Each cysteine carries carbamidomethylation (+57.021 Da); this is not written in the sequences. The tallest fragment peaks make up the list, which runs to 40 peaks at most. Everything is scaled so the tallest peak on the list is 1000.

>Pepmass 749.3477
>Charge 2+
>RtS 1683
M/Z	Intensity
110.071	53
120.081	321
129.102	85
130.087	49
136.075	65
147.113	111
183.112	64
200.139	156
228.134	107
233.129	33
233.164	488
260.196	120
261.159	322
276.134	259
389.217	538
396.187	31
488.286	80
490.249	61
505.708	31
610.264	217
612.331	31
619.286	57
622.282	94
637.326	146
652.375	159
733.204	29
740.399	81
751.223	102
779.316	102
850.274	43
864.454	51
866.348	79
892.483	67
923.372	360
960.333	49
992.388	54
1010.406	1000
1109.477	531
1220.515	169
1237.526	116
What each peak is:
* 147.113 = y1
* 260.196 = y2
* 490.249 = y4
* 619.286 = y5
* 779.316 = y6
* 866.348 = y7
* 923.372 = y8
* 1010.406 = y9
* 505.708 = y9²⁺
* 1109.477 = y10
* 1237.526 = y11
* 261.159 = b2
* 389.217 = b3
* 488.286 = b4
* 129.102 = y1-H2O
* 130.087 = y1-NH3
* 992.388 = y9-H2O
* 1220.515 = y11-NH3
* 610.264 = y11-H2O²⁺
* 233.164 = a2
* 200.139 = int QV-CO
* 228.134 = int QV
* 276.134 = int FQ
* 120.081 = immonium F
Peptide call: LFQVSGSCEDDIK, 0.99
Modifications: only the fixed ones; Formula: C63H100N16O24S; Theoretical neutral mass: 1496.6817 Da; Explained intensity: 83%; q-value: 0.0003; Precursor neutral mass: 1496.681 Da

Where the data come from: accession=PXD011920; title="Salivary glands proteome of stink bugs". Comparative proteomics of salivary glands from two phytophagous stink bugs, the invasive brown marmorated stink bug and the native southern green stink bug, to characterise salivary proteins potentially involved in plant-insect interactions. Salivary glands were dissected from mature females of each species and analysed by LC-MS/MS. Recorded for this sample: material: salivary glands (mature females); extract: soluble protein, trypsin digest. The digesting enzyme was trypsin. Spectrometer: Q Exactive Plus.